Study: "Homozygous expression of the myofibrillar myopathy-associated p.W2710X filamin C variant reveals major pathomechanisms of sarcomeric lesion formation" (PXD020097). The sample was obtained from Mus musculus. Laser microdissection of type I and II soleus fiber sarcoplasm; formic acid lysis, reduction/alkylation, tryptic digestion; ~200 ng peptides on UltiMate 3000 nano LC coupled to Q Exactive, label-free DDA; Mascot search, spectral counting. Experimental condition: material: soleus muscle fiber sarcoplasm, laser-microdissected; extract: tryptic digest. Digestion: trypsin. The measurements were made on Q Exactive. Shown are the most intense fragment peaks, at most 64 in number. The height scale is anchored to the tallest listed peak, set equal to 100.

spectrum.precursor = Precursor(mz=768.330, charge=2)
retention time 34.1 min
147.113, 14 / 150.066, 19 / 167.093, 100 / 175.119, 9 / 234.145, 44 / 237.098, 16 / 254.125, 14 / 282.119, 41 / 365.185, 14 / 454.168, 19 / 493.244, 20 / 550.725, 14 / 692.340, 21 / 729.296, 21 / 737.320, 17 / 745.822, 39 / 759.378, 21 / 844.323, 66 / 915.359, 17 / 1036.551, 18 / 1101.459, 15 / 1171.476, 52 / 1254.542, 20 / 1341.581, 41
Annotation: 147.11 y1 | 234.15 y2 | 365.19 y3 | 493.24 y5 | 692.34 y7 | 1254.54 y13 | 1341.58 y14 | 282.12 b2 | 454.17 b4 | 729.30 b7 | 844.32 b8 | 915.36 b9 | 550.73 b11++ | 1171.48 b12 | 167.09 a1 | 254.13 a2
Best match: H[Carbamidomethyl]SGDFGADAQGAMSK, 75% / [Carbamidomethyl]-HSGDFGADAQGAMSK, 15%